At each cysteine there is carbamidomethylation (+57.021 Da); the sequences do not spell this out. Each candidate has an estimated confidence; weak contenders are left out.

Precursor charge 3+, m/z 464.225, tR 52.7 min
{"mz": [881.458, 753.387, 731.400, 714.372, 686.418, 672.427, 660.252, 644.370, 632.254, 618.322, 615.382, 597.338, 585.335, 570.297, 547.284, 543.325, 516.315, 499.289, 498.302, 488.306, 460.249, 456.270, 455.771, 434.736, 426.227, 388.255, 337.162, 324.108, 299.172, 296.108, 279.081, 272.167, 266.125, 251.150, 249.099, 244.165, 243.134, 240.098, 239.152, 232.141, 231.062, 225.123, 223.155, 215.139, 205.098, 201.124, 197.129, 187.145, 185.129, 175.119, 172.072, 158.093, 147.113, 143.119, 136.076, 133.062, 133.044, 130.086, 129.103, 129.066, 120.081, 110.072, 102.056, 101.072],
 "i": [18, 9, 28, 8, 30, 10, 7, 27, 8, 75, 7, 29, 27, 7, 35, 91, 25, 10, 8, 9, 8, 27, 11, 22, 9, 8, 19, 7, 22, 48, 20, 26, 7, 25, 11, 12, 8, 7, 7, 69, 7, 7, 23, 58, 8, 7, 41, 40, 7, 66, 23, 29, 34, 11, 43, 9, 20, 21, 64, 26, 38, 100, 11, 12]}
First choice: CYAQHIASIDGR - 99%
Modifications: only the fixed ones
Chemical formula: C58H91N19O19S
Backbone bonds with an ion: 7 of 11
Protein: Mitochondrial carrier homolog 2 (Mtch2, Q791V5)
Location: 56-67
Precursor neutral mass: 1389.653 Da
Peptide ends: one end was not made by the enzyme
Residues the ladder does not order: C1-Q4, I9-D10
Fragment annotation:
mz,ion
110.07,imm H
618.32,y6+
232.14,y2+
175.12,y1+
296.11,a2+
136.08,imm Y
547.28,y5+
158.09,y1-NH3+
731.40,y7+
434.74,y8++
133.04,a1+
337.16,int(AQH)
101.07,imm Q
426.23,y8-NH3++
460.25,y4+
660.25,b5+

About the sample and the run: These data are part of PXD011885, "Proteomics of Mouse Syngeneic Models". Sample species: Mus musculus. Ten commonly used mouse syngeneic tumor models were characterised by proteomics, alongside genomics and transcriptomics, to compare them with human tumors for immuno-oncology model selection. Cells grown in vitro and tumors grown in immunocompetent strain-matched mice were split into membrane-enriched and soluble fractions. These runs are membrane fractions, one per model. Sample details: strain: RENCA; tumor type: renal cancer; extract: membrane-enriched fraction. The sample was digested using trypsin. Acquisition details: instrument Q Exactive, fragmentation HCD.